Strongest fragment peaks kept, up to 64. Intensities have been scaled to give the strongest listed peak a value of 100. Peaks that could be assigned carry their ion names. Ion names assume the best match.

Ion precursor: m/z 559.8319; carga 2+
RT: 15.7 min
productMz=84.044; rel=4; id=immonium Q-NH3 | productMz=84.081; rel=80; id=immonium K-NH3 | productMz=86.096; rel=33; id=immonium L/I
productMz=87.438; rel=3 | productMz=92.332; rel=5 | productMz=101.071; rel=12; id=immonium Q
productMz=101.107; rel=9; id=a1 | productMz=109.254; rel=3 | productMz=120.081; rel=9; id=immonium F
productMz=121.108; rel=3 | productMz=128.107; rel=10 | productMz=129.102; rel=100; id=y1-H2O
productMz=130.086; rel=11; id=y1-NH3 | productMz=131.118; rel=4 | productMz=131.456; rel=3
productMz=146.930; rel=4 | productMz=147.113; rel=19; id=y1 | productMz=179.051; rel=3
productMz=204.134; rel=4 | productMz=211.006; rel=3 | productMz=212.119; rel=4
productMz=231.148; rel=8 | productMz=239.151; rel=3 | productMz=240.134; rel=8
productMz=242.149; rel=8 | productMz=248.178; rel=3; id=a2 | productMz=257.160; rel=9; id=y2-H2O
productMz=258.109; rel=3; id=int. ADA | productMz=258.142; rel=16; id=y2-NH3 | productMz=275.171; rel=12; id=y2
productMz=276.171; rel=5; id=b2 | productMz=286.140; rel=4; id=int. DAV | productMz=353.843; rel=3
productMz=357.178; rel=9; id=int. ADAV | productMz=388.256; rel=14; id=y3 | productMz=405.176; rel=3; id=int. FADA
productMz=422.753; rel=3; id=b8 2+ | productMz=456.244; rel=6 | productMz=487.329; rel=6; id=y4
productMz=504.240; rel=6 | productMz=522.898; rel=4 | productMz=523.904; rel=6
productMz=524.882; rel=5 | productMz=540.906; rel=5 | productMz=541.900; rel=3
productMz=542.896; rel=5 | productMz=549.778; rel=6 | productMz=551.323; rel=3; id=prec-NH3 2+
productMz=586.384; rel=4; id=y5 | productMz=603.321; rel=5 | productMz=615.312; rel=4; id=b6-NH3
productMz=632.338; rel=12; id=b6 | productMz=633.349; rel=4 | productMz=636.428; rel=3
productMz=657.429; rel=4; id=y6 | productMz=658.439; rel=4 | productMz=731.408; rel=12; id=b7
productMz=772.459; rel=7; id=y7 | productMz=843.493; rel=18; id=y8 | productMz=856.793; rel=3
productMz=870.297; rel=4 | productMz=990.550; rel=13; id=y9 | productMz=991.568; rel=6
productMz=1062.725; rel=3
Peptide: KFADAVVIQK (confident)
Mods: none; Theoretical neutral mass: 1117.6495 Da; Mass error: -0.3 ppm; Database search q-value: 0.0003; Precursor neutral mass: 1117.649 Da; Stretches of unproven order: none

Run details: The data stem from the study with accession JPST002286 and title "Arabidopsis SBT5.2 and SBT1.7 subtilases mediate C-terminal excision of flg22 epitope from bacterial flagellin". Apoplastic fluid or o-chlorophenol-extracted culture medium proteins (or gel pieces) reduced with TCEP, alkylated, Lys-C/trypsin digested, C18 desalted; flagellin digests extracted without trypsin. Nano-LC C18, Q Exactive DDA, HCD top10. Sample details: organism: Arabidopsis thaliana; strain: Columbia; material: native 2D gel piece of submerged culture medium; genotype: wild type; medium: B5 liquid medium with 1% sucrose; extract: in-gel Lys-C/trypsin digest. The protease used was trypsin. The peptide ions were fragmented by HCD; the mass spectrometer was Q Exactive.